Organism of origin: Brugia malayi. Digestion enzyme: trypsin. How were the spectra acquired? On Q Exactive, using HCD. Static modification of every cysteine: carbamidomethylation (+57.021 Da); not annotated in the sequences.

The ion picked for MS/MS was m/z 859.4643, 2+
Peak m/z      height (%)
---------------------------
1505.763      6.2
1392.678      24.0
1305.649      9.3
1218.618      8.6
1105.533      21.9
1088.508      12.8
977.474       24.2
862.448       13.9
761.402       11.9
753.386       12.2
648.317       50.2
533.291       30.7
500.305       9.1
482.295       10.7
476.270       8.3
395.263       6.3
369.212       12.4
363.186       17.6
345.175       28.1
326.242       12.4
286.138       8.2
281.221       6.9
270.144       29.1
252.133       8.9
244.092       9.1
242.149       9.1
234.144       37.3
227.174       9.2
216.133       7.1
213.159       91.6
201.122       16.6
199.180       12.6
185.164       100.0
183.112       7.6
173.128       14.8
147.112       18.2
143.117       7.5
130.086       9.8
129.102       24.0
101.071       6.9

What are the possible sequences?
VLISSLQDTLN[Deamidated]GIESK
Estimated probability: 99%

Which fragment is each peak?
147.112 y1 | 234.144 y2 | 363.186 y3 | 476.270 y4 | 533.291 y5 | 648.317 y6 | 761.402 y7 | 862.448 y8 | 977.474 y9 | 1105.533 y10 | 1218.618 y11 | 1305.649 y12 | 1392.678 y13 | 1505.763 y14 | 753.386 y14 2+ | 213.159 b2 | 326.242 b3 | 500.305 b5 | 129.102 y1-H2O | 130.086 y1-NH3 | 216.133 y2-H2O | 345.175 y3-H2O | 1088.508 y10-NH3 | 395.263 b4-H2O | 482.295 b5-H2O | 185.164 a2 | 173.128 int IS-CO | 183.112 int IS-H2O | 199.180 int LI-CO | 201.122 int IS | 227.174 int LI | 242.149 int LQ | 244.092 int QD | 286.138 int LN[Deamidated]G | 101.071 imm. Q

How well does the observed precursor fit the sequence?
That is an error of -0.3 ppm, since the calculated m/z is 859.4645.

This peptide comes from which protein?
RRM domain-containing protein (Bma-cfim-2, A0A4E9FZZ7), residues 474 to 489; the same sequence is also encoded elsewhere (other genes: 1).

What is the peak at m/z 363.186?
m/z 363.186: y3, the last 3 residues (ESK), charge 1+.